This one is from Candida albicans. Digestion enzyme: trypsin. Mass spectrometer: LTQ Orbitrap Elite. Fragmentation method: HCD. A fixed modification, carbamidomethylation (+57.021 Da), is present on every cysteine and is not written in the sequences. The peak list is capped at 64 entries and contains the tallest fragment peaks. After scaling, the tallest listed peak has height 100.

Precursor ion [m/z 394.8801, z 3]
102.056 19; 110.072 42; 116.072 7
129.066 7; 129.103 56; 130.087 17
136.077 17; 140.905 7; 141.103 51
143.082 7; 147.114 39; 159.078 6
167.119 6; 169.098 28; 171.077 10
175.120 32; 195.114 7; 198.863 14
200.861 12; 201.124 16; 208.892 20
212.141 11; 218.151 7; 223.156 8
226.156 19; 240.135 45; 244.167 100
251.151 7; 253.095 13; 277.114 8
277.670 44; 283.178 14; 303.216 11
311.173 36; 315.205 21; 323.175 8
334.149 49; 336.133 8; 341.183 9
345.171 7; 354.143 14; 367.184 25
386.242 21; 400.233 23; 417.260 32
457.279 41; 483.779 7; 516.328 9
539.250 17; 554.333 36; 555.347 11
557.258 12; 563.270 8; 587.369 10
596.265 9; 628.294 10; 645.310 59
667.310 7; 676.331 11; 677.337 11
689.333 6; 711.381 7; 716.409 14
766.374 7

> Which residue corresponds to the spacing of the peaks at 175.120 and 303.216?
The residue matching the gap of 128.096 is lysine (K), residue mass 128.095.

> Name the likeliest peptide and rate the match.
TN[+0.9840]HIEAVNKR (very strong, 98%)

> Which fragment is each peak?
110.072 -> imm(H) | 417.260 -> y3 | 175.120 -> y1 | 400.233 -> y3-NH3 | 102.056 -> imm(E) | 716.409 -> y6 | 354.143 -> b3 | 303.216 -> y2 | 587.369 -> y5 | 596.265 -> b5 | 516.328 -> y4 | 336.133 -> b3-H2O | 766.374 -> b7 | 483.779 -> y8²⁺ | 667.310 -> b6

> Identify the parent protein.
ATP synthase subunit 4 (ATP4, Q59ZE0), residues 122 to 131.